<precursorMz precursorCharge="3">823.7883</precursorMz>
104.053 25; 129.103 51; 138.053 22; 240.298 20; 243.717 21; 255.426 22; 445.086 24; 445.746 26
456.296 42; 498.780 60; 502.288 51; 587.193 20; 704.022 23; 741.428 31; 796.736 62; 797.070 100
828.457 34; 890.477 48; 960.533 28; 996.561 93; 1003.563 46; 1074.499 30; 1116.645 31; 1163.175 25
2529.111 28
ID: SLIHDPQVLLLDEPASGLDPLAR
Reliability: 90%
Modifications: none | Formula: C110H181N29O35 | Error: +6.3 ppm | Explained intensity: 48% | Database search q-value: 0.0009 | Source protein: ABC-2 type transport system ATP-binding protein (SAMN02745219_00204, A0A1M6AMH7) | Residues: 146-168 | Observed mass: 2468.343 Da
Peaks accounted for:
ion	m/z
y10	996.561
y10²⁺	498.780
b9²⁺	502.288
b8	890.477
b9	1003.563
y4	456.296
y8	828.457
b10	1116.645
y7	741.428
b8²⁺	445.746

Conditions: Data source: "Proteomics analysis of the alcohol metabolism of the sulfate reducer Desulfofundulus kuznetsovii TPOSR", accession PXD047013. Sample: Desulfofundulus sp. TPOSR. Recorded for this sample: strain: TPOSR (DSM 110707); genome: GCF_011393055.1; material: cells; treatment: methanol (20 mM) as electron donor; time: mid-exponential phase. enzyme=trypsin. Mass spectrometer: Orbitrap Exploris 480. Fragmentation method: HCD.